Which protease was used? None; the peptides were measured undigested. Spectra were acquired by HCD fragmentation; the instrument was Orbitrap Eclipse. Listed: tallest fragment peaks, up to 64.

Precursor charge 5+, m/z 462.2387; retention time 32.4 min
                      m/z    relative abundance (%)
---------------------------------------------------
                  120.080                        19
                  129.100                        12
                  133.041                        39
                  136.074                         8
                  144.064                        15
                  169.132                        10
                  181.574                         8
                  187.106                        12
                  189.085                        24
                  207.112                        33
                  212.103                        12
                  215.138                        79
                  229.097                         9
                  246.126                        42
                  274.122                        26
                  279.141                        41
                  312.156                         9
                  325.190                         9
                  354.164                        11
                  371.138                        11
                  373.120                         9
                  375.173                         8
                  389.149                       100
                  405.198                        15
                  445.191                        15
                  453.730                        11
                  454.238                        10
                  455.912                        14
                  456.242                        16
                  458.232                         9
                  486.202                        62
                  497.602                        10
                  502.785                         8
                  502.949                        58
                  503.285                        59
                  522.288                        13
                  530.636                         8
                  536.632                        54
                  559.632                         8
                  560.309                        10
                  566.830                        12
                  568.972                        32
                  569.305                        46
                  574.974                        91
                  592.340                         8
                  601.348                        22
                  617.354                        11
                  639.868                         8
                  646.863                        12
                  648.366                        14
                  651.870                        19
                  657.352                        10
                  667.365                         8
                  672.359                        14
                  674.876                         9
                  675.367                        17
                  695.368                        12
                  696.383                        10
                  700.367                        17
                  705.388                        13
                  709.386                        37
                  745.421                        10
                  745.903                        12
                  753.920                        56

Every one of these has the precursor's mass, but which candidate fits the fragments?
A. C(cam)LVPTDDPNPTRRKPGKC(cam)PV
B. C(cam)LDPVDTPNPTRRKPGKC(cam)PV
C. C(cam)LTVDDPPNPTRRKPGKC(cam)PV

Best fit: B
In terms of matched b and y ions, the counts are 8 for A, 11 for B and 8 for C.

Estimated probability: 99%
Peak assignments: 389.15 [b3]; 574.97 [y15³⁺]; 215.14 [y2]; 486.20 [b4]; 503.29 [y13³⁺ M+1]; 502.95 [y13³⁺]; 753.92 [y13²⁺]; 536.63 [y14³⁺]; 246.13 [a2]; 133.04 [a1]; 274.12 [b2]; 648.37 [y11²⁺]; 705.39 [y12²⁺]; 212.10 [int. PN]; 371.14 [b3-H2O]; 696.38 [y12-H2O²⁺]; 312.16 [int. DPV]; 375.17 [y3]